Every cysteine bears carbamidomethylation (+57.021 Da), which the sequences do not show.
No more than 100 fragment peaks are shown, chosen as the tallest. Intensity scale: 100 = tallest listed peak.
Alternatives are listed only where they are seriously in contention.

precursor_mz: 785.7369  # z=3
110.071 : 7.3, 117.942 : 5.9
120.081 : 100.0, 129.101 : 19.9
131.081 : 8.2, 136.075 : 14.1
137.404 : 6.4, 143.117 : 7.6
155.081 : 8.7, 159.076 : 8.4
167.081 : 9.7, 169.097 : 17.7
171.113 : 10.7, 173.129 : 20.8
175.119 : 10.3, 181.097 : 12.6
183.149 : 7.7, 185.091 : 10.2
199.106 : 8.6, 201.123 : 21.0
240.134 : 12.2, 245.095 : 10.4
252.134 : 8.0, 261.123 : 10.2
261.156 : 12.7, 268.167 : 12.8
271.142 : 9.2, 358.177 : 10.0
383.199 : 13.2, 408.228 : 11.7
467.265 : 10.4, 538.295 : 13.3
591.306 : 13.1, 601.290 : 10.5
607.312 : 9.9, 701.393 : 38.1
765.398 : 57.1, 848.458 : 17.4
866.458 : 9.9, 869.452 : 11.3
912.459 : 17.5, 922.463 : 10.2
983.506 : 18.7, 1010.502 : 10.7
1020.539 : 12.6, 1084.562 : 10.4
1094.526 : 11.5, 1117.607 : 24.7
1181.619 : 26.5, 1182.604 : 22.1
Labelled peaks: 120.081 = F immonium, 765.398 = y7, 1181.619 = y11, 1117.607 = y11-CH4SO, 129.101 = y1-H2O, 983.506 = y9, 169.097 = internal-PA, 912.459 = y8, 383.199 = y7(2+), 591.306 = y11(2+), 268.167 = internal-PAV, 261.156 = y3, 181.097 = internal-PT-H2O, 240.134 = internal-AAP, 408.228 = y4, 171.113 = internal-AV, 1010.502 = b11-NH3, 467.265 = internal-PAVQA, 245.095 = internal-PM[Oxidation], 1084.562 = y10, 922.463 = b10-H2O, 185.091 = internal-PS, 167.081 = internal-PS-H2O, 271.142 = internal-QAA, 199.106 = internal-PT, 159.076 = b2, 131.081 = y3(2+), 143.117 = internal-AV-CO
Putative peptide: SAFPAVQAAPSFPTAFPM[Oxidation]IFGGK - highly likely, 90%
Modifications: oxidation on M18 | Chemical formula: C112H163N25O29S | Share of listed intensity explained: 63% | Backbone bonds with an ion: 8 of 22 | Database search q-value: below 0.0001 | Source protein: Tryptophan--tRNA ligase, cytoplasmic (TGME49_288360, A0A125YPR4) | Protein positions: 494-516 | Protein's organism: Toxoplasma gondii | Neutral mass: 2354.189 Da | Residues whose order the peaks leave open: S1-A2, F3-F12, P17-I19, G21-K23

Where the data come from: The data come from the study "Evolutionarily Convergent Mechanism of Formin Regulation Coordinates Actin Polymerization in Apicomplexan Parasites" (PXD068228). This sample is of Toxoplasma gondii ME49 origin. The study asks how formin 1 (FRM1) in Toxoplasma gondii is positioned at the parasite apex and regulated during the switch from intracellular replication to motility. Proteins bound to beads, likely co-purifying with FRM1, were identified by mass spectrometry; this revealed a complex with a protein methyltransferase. Digestion of the proteins employed trypsin. Instrument used: Orbitrap Eclipse.